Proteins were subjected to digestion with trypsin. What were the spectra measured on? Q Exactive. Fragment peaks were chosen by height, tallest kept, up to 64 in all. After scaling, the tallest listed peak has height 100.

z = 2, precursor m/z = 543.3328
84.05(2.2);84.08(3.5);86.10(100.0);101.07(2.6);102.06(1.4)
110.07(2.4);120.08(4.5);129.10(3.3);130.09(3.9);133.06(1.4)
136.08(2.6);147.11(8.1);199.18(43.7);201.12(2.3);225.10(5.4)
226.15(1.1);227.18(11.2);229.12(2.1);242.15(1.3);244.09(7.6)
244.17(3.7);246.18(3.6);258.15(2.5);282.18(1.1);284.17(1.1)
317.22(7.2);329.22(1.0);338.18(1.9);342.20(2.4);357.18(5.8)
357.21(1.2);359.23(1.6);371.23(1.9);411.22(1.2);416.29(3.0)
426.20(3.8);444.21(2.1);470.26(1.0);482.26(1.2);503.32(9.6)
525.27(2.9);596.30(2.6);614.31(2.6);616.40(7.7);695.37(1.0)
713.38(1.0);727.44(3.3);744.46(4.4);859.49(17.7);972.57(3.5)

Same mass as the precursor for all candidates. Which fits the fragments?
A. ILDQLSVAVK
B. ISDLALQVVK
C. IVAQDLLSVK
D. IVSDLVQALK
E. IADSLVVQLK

(A)
The matched b and y ions number 12 for A, 5 for B, 3 for C, 2 for D and 2 for E.

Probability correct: 99%
Assigned peaks: 84.05 [imm(Q-NH3)], 84.08 [imm(K-NH3)], 86.10 [imm(L/I)], 101.07 [imm(Q)], 129.10 [y1-H2O], 130.09 [y1-NH3], 147.11 [y1], 199.18 [a2], 201.12 [int. LS], 227.18 [b2], 229.12 [int. LD], 242.15 [int. QL], 244.09 [int. DQ], 246.18 [y2], 258.15 [int. SVA], 317.22 [y3], 342.20 [b3], 357.18 [int. LDQ], 357.21 [int. SVAV], 371.23 [int. LSVA], 416.29 [y4], 444.21 [int. DQLS], 470.26 [b4], 503.32 [y5], 616.40 [y6], 727.44 [y7-NH3], 744.46 [y7], 859.49 [y8], 972.57 [y9]